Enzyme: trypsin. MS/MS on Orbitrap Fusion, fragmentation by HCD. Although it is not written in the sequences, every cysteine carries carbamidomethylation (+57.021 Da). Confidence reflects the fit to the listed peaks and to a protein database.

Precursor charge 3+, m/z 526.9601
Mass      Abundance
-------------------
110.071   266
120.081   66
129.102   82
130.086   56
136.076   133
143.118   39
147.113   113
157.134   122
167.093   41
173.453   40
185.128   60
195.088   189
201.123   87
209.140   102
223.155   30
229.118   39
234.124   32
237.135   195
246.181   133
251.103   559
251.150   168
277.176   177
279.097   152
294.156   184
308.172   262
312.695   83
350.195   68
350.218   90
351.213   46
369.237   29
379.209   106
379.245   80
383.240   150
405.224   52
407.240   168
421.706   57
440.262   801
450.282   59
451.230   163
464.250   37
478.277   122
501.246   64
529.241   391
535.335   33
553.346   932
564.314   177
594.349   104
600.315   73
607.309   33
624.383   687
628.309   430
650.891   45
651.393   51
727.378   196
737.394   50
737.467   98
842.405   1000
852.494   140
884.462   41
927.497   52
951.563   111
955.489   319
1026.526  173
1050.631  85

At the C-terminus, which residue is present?
It is lysine (K).

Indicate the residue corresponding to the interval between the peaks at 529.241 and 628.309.
Observed difference: 99.068. Matching residue: valine (V). Residue mass: 99.068.

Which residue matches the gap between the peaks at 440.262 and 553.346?
gap=113.084; residue=leucine or isoleucine (L/I); residue mass=113.084

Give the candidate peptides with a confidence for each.
DYLHVVDLALGHVK
Probability: 99%

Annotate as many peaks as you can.
y1 = 147.113, y2 = 246.181, y3 = 383.240, y4 = 440.262, y5 = 553.346, y5^2 = 277.176, y6 = 624.383, y6^2 = 312.695, y7 = 737.467, y7^2 = 369.237, y8 = 852.494, y9 = 951.563, y10 = 1050.631, y11^2 = 594.349, y12^2 = 650.891, b2 = 279.097, b4 = 529.241, b5 = 628.309, b6 = 727.378, b7 = 842.405, b7^2 = 421.706, b8 = 955.489, b9 = 1026.526, y1-H2O = 129.102, y1-NH3 = 130.086, a2 = 251.103, a4 = 501.246, a5 = 600.315, a8 = 927.497, LA-CO internal = 157.134, GH-CO internal = 167.093, LA internal = 185.128, GH internal = 195.088, DL-CO internal = 201.123, HV-CO internal = 209.140, LH-CO internal = 223.155, DL internal = 229.118, HV internal = 237.135, LH internal = 251.150, GHV internal = 294.156, LGH internal = 308.172, LHV internal = 350.218, ALGH internal = 379.209, LGHV internal = 407.240, HVVD internal = 451.230, imm H = 110.071, imm Y = 136.076, y12^2 M+1 = 651.393

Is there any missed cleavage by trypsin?
No missed cleavages.

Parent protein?
UDP-glucose 4-epimerase (galE, A0AA86DYZ4, Sulfurospirillum multivorans), residues 229 to 242.

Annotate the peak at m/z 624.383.
The ion y6 gives the peak at m/z 624.383; it corresponds to the last 6 residues (ALGHVK), charge 1+.